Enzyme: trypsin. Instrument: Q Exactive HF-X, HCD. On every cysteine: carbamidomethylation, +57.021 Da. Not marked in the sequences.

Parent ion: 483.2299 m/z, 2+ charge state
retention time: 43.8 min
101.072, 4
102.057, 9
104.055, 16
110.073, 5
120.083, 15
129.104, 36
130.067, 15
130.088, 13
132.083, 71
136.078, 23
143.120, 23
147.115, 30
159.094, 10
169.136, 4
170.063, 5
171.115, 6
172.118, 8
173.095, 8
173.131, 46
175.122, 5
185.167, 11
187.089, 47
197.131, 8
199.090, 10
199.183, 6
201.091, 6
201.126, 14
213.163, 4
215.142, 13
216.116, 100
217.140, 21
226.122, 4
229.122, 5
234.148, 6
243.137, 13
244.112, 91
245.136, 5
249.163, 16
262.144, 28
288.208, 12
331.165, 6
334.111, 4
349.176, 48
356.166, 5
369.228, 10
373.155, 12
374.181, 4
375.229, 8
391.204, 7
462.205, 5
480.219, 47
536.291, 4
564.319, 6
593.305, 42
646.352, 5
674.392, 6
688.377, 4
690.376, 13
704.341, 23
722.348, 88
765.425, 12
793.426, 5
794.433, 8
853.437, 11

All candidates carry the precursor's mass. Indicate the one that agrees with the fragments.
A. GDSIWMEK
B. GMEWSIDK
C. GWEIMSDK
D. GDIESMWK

Best fit: C
Matching b and y ions: 1 for A, 3 for B, 8 for C and 1 for D.

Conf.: 99%
Ions assigned:
102.057  Imm-E
104.055  Imm-M
129.104  y1-H2O
130.088  y1-NH3
147.115  y1
159.094  Imm-W
215.142  internal-EI-CO
216.116  a2
217.140  internal-IM-CO
243.137  internal-EI
244.112  b2
245.136  internal-IM
262.144  y2
331.165  y3-H2O
334.111  internal-MSD
349.176  y3
373.155  b3
374.181  internal-EIM
462.205  y4-H2O
480.219  y4
593.305  y5
704.341  y6-H2O
722.348  y6